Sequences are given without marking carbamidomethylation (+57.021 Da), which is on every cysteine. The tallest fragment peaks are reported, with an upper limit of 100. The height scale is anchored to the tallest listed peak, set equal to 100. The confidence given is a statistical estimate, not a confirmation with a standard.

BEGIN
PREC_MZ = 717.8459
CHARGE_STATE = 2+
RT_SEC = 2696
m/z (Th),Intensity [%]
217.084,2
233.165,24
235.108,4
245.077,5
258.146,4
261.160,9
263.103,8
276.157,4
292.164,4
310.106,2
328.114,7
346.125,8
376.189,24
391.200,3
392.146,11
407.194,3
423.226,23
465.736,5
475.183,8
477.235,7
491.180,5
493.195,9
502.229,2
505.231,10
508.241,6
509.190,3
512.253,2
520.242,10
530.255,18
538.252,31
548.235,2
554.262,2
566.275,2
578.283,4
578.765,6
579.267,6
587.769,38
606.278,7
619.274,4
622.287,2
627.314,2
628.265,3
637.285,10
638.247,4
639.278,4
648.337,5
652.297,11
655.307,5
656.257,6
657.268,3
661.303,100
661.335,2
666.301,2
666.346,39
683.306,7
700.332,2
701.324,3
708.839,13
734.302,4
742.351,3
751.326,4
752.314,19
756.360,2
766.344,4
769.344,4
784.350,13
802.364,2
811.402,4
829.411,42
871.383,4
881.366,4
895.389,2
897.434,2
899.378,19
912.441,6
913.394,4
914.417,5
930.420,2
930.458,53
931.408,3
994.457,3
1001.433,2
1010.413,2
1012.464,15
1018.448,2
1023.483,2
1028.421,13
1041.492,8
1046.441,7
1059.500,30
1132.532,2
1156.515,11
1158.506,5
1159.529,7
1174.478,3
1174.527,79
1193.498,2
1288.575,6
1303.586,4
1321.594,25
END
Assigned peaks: 217.084 DE-CO internal, 233.165 a2, 235.108 FD-CO internal, 245.077 DE internal, 258.146 y2-H2O, 261.160 b2, 263.103 FD internal, 276.157 y2, 292.164 YK internal, 328.114 DET-H2O internal, 346.125 DET internal, 376.189 b3, 391.200 KDF internal, 392.146 FDE internal, 407.194 YKD internal, 423.226 y3, 465.736 y7^2, 477.235 a4, 493.195 FDET internal, 505.231 b4, 508.241 TYKD internal, 509.190 DETY internal, 520.242 y4-H2O, 530.255 y8^2, 538.252 y4, 554.262 YKDF internal, 578.283 a5, 578.765 y9-H2O^2, 579.267 y9-H2O^2 iso1, 587.769 y9^2, 606.278 b5, 648.337 y5-H2O, 652.297 y10-H2O^2, 661.303 y10^2, 666.346 y5, 708.839 precursor-H2O^2, 751.326 b6-H2O, 769.344 b6, 811.402 y6-H2O, 829.411 y6, 897.434 b7, 912.441 y7-H2O, 930.458 y7, 994.457 b8-H2O, 1012.464 b8, 1041.492 y8-H2O, 1059.500 y8, 1156.515 y9-H2O, 1159.529 b9, 1174.527 y9, 1288.575 b10, 1303.586 y10-H2O, 1321.594 y10
Candidate sequences:
  IFDETYKDFEK	99%
Modifications: none
Formula: C67H95N13O22
Calculated mass: 1433.6715 Da
Mass error: +4.0 ppm
Share of listed intensity explained: 78%
Cleavages seen: 10 of 10
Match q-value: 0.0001
Precursor neutral mass: 1433.677 Da

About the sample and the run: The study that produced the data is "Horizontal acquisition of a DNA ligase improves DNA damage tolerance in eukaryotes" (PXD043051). In terms of species, the sample is from Adineta vaga. Sample conditions: material: whole animal soluble protein extract. The proteins underwent trypsin digestion. Instrument for these spectra: timsTOF Pro.